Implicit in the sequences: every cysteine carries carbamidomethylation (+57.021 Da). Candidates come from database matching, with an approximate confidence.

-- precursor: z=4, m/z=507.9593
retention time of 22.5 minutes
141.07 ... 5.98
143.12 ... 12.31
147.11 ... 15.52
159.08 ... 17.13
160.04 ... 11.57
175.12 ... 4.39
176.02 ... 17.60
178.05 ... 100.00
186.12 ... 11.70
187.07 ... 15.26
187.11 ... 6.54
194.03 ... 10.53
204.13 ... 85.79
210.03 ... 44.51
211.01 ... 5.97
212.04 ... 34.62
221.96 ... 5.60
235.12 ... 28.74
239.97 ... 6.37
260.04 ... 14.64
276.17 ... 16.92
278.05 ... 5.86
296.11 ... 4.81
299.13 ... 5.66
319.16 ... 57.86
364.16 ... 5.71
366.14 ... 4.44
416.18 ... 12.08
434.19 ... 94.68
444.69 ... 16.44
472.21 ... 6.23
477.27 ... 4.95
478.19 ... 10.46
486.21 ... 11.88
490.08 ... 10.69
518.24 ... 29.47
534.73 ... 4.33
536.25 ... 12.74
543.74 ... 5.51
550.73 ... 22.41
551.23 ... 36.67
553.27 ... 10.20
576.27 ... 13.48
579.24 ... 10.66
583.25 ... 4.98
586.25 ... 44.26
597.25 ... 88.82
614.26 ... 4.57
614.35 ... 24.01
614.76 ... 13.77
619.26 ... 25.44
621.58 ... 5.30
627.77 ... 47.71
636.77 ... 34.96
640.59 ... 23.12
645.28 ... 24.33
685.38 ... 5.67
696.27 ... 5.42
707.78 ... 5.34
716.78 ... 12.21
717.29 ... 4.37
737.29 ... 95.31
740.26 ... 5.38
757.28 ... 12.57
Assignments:
  147.11 y1
  159.08 a2
  186.12 y2-H2O
  187.07 b2
  187.11 y2-NH3
  204.13 y2
  235.12 internal PH
  276.17 internal FK
  299.13 y5^2+
  319.16 y3
  364.16 internal PHE
  416.18 y4-H2O
  434.19 y4
  478.19 b12^3+
  486.21 b8^2+
  550.73 b9^2+
  551.23 internal FKCD
  579.24 y5-H2O
  586.25 b10^2+
  597.25 y5
  627.77 b11-H2O^2+
  636.77 b11^2+
  707.78 b12-H2O^2+
  737.29 b6
  740.26 y6-NH3
  757.28 y6
Ranking:
#1 GEFKCDPHEATCYDDGK: almost certain
Modifications: only the fixed ones
Formula: C84H121N23O32S2
Mass error: +4.5 ppm
Matched intensity: 59%
Bonds covered: 11 of 16
Protein: Fibronectin (FN1, P02751)
Location: 2375-2391
Species: Homo sapiens
Precursor neutral mass: 2027.808 Da
Order not shown by the fragments: G1-E2, F3-D6, P7-H8

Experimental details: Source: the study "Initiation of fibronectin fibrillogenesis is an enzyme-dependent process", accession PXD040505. The sample originates from Homo sapiens. The sample was digested using trypsin. Fragmentation technique: HCD.